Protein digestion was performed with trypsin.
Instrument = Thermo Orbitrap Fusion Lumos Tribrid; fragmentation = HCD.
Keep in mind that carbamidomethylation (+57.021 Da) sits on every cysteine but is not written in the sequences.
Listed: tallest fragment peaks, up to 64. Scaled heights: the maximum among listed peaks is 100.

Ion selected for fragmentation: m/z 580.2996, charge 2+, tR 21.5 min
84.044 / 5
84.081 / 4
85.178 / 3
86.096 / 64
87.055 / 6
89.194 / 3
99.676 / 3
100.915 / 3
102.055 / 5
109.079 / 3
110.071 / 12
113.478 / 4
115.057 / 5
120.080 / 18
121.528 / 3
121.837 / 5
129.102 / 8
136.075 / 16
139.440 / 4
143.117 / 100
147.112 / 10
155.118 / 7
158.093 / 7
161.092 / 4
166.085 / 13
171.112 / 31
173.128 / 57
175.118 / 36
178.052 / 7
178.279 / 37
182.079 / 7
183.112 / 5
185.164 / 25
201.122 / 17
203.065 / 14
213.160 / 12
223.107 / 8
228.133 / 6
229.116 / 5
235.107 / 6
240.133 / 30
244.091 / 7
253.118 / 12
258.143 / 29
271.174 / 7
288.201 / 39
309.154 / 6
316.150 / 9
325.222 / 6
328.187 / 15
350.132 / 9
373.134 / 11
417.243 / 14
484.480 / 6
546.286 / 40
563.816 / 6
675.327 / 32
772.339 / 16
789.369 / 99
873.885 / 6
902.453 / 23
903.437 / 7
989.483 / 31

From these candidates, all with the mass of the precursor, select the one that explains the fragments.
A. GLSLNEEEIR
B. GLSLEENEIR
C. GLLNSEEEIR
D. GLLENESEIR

GLSLNEEEIR, listed as A.

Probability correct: 0.99
Identified fragments: y1 (175.118), y2 (288.201), y3 (417.243), y4 (546.286), y5 (675.327), y6 (789.369), y7 (902.453), y8 (989.483), b2 (171.112), b3 (258.143), y1-NH3 (158.093), y2-NH3 (271.174), y6-NH3 (772.339), b3-H2O (240.133), a2 (143.117), int. LS-CO (173.128), int. LS-H2O (183.112), int. LS (201.122), int. LN (228.133), int. NE (244.091), int. NEE (373.134), E-H2O immonium (84.044), L/I immonium (86.096), N immonium (87.055), E immonium (102.055)